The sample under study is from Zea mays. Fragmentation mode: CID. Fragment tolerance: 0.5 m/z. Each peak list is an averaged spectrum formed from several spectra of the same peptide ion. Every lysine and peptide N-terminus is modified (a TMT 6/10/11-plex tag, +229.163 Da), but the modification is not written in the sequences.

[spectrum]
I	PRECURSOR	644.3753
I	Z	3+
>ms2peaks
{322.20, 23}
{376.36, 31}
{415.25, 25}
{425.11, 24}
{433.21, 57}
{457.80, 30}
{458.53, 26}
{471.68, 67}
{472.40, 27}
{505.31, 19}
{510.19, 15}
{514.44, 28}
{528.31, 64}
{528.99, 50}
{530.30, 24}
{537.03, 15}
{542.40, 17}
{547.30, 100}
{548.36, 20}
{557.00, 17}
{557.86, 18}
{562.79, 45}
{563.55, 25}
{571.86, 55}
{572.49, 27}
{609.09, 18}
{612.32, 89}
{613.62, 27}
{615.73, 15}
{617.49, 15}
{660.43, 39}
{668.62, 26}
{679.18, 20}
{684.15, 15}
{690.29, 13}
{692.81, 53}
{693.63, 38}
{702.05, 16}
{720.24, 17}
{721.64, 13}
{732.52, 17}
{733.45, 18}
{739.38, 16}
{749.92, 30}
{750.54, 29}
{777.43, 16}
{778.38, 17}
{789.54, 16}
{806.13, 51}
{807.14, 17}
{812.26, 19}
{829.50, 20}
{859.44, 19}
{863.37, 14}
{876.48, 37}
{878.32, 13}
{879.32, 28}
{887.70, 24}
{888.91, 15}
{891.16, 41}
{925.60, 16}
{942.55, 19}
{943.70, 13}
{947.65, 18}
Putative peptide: RQEWLLSELNGK (prob. 0.99)
Monoisotopic mass: 1930.1042 Da | Intensity explained: 39% | Cleavages seen: 9 of 11 | Protein match: Phosphoenolpyruvate carboxylase 2 (PEP4, P51059) | Protein positions: 482-493
Annotation: 547.30 = y3+ | 471.68 = b5++ | 528.31 = b6++ | 433.21 = y2+ | 571.86 = b7++ | 692.81 = b9++ | 660.43 = y4+ | 876.48 = y6+ | 376.36 = y1+ | 749.92 = b10++ | 514.44 = b2+ | 415.25 = b4++ or y2-H2O+ | 548.36 = y3+ iso1 | 829.50 = b4+ | 942.55 = b5+ | 778.38 = b11++ | 789.54 = y5+ | 943.70 = b5+ iso1